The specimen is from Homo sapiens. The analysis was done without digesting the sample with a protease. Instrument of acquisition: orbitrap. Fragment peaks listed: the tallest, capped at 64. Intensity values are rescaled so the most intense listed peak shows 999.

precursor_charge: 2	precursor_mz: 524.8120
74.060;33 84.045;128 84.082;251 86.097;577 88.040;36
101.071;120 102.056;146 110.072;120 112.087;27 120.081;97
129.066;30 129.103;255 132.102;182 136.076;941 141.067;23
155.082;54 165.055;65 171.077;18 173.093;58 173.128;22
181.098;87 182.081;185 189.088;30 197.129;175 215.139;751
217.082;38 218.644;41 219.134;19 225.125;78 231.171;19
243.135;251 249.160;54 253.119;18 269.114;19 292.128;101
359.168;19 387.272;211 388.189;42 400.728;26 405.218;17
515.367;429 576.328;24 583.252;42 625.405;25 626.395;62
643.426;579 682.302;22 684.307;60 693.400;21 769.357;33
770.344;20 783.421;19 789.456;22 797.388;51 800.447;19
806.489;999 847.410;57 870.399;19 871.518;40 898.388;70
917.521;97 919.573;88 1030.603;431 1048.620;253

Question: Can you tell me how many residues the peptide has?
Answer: The peptide is 8 residues long.

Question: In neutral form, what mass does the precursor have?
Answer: 1047.609 Da, where the mass equals 2 times (m/z − 1.00728).

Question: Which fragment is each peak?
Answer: 806.489 is y6, 136.076 is immonium Y, 215.139 is a2, 643.426 is y5, 86.097 is immonium L/I, 515.367 is y4, 1048.620 is precursor, 84.082 is immonium K-NH3, 243.135 is b2, 387.272 is y3, 132.102 is y1, 102.056 is a1, 84.045 is immonium E-H2O, 101.071 is immonium Q, 292.128 is internal YQ, 917.521 is b7, 919.573 is y7, 225.125 is b2-H2O, 626.395 is y5-NH3, 388.189 is b3-H2O, 112.087 is immonium R-NH3, 400.728 is b6-H2O 2+, 576.328 is internal YQKR, 789.456 is y6-NH3, 800.447 is b6-H2O, 231.171 is y2

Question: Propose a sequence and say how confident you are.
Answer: ELYQKRVL 99%

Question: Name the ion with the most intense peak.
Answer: m/z 806.489 is identified as y6, representing the last 6 residues (YQKRVL), charge 1+.